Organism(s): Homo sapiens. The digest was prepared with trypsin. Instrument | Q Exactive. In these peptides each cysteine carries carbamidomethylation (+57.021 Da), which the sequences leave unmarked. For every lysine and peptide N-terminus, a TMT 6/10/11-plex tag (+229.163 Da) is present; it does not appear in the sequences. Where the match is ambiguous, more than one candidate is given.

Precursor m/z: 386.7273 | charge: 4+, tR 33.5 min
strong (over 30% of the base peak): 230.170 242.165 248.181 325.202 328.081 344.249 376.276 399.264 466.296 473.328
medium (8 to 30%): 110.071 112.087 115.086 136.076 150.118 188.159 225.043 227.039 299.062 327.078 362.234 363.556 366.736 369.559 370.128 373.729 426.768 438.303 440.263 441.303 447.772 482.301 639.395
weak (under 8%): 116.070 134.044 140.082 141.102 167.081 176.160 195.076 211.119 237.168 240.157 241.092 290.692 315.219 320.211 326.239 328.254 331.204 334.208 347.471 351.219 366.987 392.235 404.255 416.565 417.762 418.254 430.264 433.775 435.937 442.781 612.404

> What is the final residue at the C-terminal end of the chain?
Lysine (K).

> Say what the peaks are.
112.09  R-NH3 immonium
230.17  cleaved tag
237.17  y2^2
242.17  b2^2
290.69  b3^2
315.22  y3^2
325.20  b4-H3PO4^2
362.23  p-H3PO4^4
373.73  b5-H3PO4^2
376.28  y1
399.26  y5^2
433.78  y6-H3PO4^2
466.30  b2-NH3
473.33  y2
482.30  y7-H3PO4^2
612.40  y3-NH3

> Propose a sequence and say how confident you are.
1. PRPS[+79.9663]PARPK | 99%

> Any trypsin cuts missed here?
None present.